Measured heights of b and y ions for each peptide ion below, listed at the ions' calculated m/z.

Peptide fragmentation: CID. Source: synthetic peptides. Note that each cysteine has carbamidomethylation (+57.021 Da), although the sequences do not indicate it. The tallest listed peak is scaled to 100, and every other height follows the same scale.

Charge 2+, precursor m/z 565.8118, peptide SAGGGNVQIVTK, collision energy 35
159.076 = 1 b2
216.098 = 3 b3
248.160 = 33 y2
273.119 = 3 b4
330.141 = 3 b5
344.224 = 1 y6++
347.229 = 34 y3
401.245 = 1 y7++
429.756 = 3 y8++
444.184 = 4 b6
458.267 = 3 y9++
460.313 = 26 y4
486.777 = 100 y10++
522.296 = 11 y11++
543.252 = 14 b7
588.372 = 53 y5
671.311 = 6 b8
687.440 = 27 y6
784.395 = 15 b9
801.483 = 13 y7
858.504 = 14 y8
883.463 = 19 b10
915.526 = 12 y9
972.547 = 42 y10
984.511 = 7 b11
1043.584 = 1 y11

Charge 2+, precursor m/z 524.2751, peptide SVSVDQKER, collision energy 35
175.119 = 5 y1
187.108 = 8 b2
274.140 = 5 b3
280.661 = 2 y4++
304.162 = 6 y2
338.175 = 7 y5++
373.208 = 1 b4
387.709 = 7 y6++
431.225 = 100 y7++
437.219 = 1 b8++
480.759 = 7 y8++
488.235 = 7 b5
560.315 = 20 y4
616.294 = 1 b6
675.342 = 33 y5
744.389 = 1 b7
774.410 = 10 y6
861.442 = 39 y7
873.431 = 5 b8
960.511 = 1 y8

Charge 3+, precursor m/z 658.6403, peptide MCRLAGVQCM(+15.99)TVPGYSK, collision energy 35
199.108 = 1 y3++
224.593 = 1 b3++
234.145 = 5 y2
276.145 = 2 y5++
281.135 = 1 b4++
292.078 = 1 b2
345.165 = 1 b6++
376.203 = 1 y7++
394.699 = 3 b7++
397.208 = 2 y3
448.180 = 3 b3
449.721 = 5 y8++
454.230 = 3 y4
458.728 = 6 b8++
529.736 = 24 y9++
538.744 = 9 b9++
551.282 = 100 y5
561.264 = 6 b4
593.765 = 39 y10++
612.261 = 20 b10++
632.301 = 29 b5
650.351 = 35 y6
662.785 = 3 b11++
671.810 = 4 y12++
689.322 = 13 b6
707.329 = 3 y13++
712.319 = 71 b12++
751.398 = 16 y7
788.391 = 28 b7
789.356 = 16 b14++
841.921 = 3 y15++
870.888 = 25 b15++
898.434 = 11 y8
916.449 = 12 b8
921.937 = 5 y16++
1058.464 = 16 y9
1076.480 = 2 b9
1186.523 = 3 y10
1223.515 = 1 b10
1324.563 = 1 b11
1423.631 = 2 b12

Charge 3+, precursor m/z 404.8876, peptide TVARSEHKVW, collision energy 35
201.123 = 6 b2
205.097 = 2 y1
214.634 = 1 b4++
216.634 = 1 y3++
258.150 = 1 b5++
272.160 = 1 b3
285.163 = 2 y4++
304.166 = 2 y2
322.672 = 1 b6++
349.685 = 1 y5++
391.201 = 1 b7++
393.201 = 2 y6++
428.262 = 1 b4
432.261 = 1 y3
455.249 = 2 b8++
471.251 = 1 y7++
506.770 = 100 y8++
556.304 = 10 y9++
569.319 = 2 y4
644.336 = 1 b6
698.362 = 1 y5
781.395 = 1 b7
785.394 = 1 y6
909.490 = 1 b8
941.495 = 1 y7

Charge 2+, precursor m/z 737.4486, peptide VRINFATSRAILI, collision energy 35
245.186 = 12 y2
256.177 = 11 b2
351.208 = 1 b6++
358.270 = 1 y3
369.261 = 3 b3
387.248 = 1 y7++
429.307 = 4 y4
445.248 = 2 b8++
483.304 = 6 b4
523.299 = 72 b9++
553.322 = 10 y10++
558.817 = 23 b10++
585.408 = 21 y5
615.359 = 58 b11++
630.372 = 14 b5
671.901 = 100 b12++
672.440 = 87 y6
687.914 = 11 y12++
701.409 = 35 b6
773.488 = 25 y7
802.457 = 22 b7
844.525 = 46 y8
889.489 = 9 b8
991.594 = 32 y9
1045.590 = 3 b9
1105.636 = 44 y10
1116.627 = 3 b10
1218.720 = 74 y11
1229.711 = 4 b11
1342.795 = 1 b12

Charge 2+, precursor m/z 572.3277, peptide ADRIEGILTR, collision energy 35
175.119 = 9 y1
187.071 = 1 b2
276.167 = 1 y2
280.182 = 1 y5++
293.153 = 1 b5++
321.664 = 1 b6++
343.172 = 5 b3
344.703 = 2 y6++
378.206 = 1 b7++
389.251 = 3 y3
401.245 = 12 y7++
434.748 = 1 b8++
456.257 = 2 b4
479.296 = 100 y8++
485.272 = 1 b9++
502.335 = 1 y4
536.809 = 2 y9++
559.356 = 18 y5
585.299 = 9 b5
642.321 = 2 b6
688.399 = 11 y6
755.405 = 7 b7
801.483 = 12 y7
868.489 = 8 b8
957.584 = 1 y8
969.536 = 13 b9
1072.611 = 1 y9